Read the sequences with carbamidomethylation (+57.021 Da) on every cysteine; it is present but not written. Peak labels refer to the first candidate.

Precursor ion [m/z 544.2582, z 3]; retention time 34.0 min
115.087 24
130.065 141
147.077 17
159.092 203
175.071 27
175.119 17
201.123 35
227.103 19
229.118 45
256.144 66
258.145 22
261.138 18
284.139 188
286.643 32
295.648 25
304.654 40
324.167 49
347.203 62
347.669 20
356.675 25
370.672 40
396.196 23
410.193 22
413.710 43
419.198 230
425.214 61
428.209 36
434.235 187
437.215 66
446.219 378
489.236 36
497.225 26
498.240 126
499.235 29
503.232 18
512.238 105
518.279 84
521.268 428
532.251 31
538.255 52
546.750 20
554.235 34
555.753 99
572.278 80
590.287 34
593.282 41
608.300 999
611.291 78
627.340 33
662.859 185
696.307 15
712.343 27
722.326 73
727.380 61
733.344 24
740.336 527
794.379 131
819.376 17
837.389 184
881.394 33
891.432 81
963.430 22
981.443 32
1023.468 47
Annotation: y_1 = 175.12; y_3 = 347.20; y_4 = 434.24; y_5 = 521.27; y_5²⁺ = 261.14; y_6 = 608.30; y_6²⁺ = 304.65; y_7 = 794.38; y_8 = 891.43; y_8²⁺ = 446.22; b_3 = 324.17; b_4 = 425.21; b_5 = 611.29; b_6 = 740.34; b_6²⁺ = 370.67; b_7 = 837.39; b_7²⁺ = 419.20; b_8 = 1023.47; b_8²⁺ = 512.24; b_9²⁺ = 555.75; y_6-H2O = 590.29; y_6-H2O²⁺ = 295.65; y_8-H2O²⁺ = 437.22; b_5-H2O = 593.28; b_6-H2O = 722.33; b_7-H2O = 819.38; b_7-H2O²⁺ = 410.19; b_8-H2O²⁺ = 503.23; b_9-H2O²⁺ = 546.75; a_6 = 712.34; p-H2O³⁺ = 538.26; internal SS-CO = 147.08; internal SS = 175.07; internal EP = 227.10; internal PW-CO = 256.14; internal PW = 284.14; internal HTWE = 554.24; immonium W = 159.09
Top hit: SVHTWEPWSSSTAR, confident
Elemental formula: C72H103N21O23; Calculated mass: 1629.7536 Da; Cleavages seen: 10 of 13; Neutral mass: 1629.753 Da

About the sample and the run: Fragmented using HCD. Source: synthetic peptides.